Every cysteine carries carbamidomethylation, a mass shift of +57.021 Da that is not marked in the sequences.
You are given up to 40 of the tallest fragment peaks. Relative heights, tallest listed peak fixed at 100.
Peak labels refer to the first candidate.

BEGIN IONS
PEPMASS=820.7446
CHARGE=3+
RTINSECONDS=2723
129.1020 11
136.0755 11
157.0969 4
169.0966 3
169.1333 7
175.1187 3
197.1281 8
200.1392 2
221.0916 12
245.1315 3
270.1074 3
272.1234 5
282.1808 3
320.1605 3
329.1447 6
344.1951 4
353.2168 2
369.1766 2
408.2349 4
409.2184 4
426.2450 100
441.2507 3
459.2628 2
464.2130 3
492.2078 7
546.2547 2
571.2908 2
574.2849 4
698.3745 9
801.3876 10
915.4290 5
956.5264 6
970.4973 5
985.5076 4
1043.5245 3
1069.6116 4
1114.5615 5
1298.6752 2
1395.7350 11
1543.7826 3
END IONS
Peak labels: 426.2450: y4 | 221.0916: b2 | 129.1020: internal GV-CO | 1395.7350: y13 | 136.0755: immonium Y | 801.3876: y7 | 698.3745: y13++ | 197.1281: internal PV | 169.1333: internal PV-CO | 492.2078: b5 | 329.1447: internal GVGD | 915.4290: y8 | 272.1234: internal VGD | 1114.5615: y10 | 344.1951: internal PVF | 157.0969: internal GV | 574.2849: internal PVFTE | 408.2349: y4-H2O | 409.2184: y4-NH3 | 175.1187: y1 | 282.1808: internal PAI | 464.2130: a5 | 169.0966: internal PA | 1043.5245: y9 | 320.1605: b3 | 270.1074: internal GDP | 353.2168: internal PAIA | 1298.6752: y12 | 369.1766: internal VGDP | 200.1392: internal AK
Top candidate: YGVGDPVFTEPAIAKNPYDPPGR, 0.99
Bond coverage: 11 of 22
From protein: Titin (TTN, Q8WZ42)
Residues: 20395-20417
Taxon: Homo sapiens
Order not shown by the fragments: Y1-G2, G4-D5, P6-E10, A12-I13, P17-D19, P20-G22

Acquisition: The sample was obtained from Homo sapiens. Conditions of this sample: clinical group: histologically normal; time: fetal; material: heart; extract: basic reversed-phase peptide fractionation; method: basic reversed-phase fractionation, LTQ Orbitrap Elite; fraction: 02. Enzymatic digestion was performed using trypsin. Precursors were fragmented using HCD.